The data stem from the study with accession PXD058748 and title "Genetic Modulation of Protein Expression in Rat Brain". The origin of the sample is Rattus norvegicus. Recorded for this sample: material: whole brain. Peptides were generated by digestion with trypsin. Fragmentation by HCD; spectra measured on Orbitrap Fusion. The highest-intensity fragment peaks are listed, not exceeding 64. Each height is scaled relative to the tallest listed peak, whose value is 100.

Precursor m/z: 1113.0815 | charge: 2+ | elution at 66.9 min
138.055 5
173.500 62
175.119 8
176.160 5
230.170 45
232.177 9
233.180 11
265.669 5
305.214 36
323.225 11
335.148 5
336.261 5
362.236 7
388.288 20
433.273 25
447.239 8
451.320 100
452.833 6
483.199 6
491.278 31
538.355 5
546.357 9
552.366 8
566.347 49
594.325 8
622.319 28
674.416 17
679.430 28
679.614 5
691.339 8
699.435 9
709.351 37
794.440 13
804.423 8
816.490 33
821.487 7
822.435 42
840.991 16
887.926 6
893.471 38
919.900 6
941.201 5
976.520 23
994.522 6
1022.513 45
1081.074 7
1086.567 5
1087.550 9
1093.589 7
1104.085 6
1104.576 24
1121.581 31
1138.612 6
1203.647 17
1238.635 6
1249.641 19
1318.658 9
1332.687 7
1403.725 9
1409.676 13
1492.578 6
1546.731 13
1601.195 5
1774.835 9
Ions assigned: 451.320 = y1, 566.347 = y2, 679.430 = y3, 816.490 = y4, 976.520 = y5, 1104.576 = y6, 1203.647 = y7, 1332.687 = y8, 1403.725 = y9, 362.236 = b1, 491.278 = b2, 622.319 = b3, 709.351 = b4, 822.435 = b5, 893.471 = b6, 1022.513 = b7, 1121.581 = b8, 1249.641 = b9, 1409.676 = b10, 1546.731 = b11, 1774.835 = b13, 887.926 = b13++, 1086.567 = y6-H2O, 1087.550 = y6-NH3, 691.339 = b4-H2O, 804.423 = b5-H2O, 594.325 = a3, 794.440 = a5, 994.522 = a7, 1093.589 = a8, 1104.085 = prec-H2O++, 305.214 = cleaved tag
Proposed peptides: {"[+304.2071]-GEMSLAEVQC[+57.0215]HLDK[+304.2071]": "almost certain"}
PTMs: a TMTpro tag on the N-terminus, carbamidomethylation on C10 and a TMTpro tag on K14; Precursor mass error: +0.3 ppm; Intensity explained: 67%; Organism: Rattus norvegicus; Neutral mass: 2224.148 Da; Order not fixed by the main ion series: none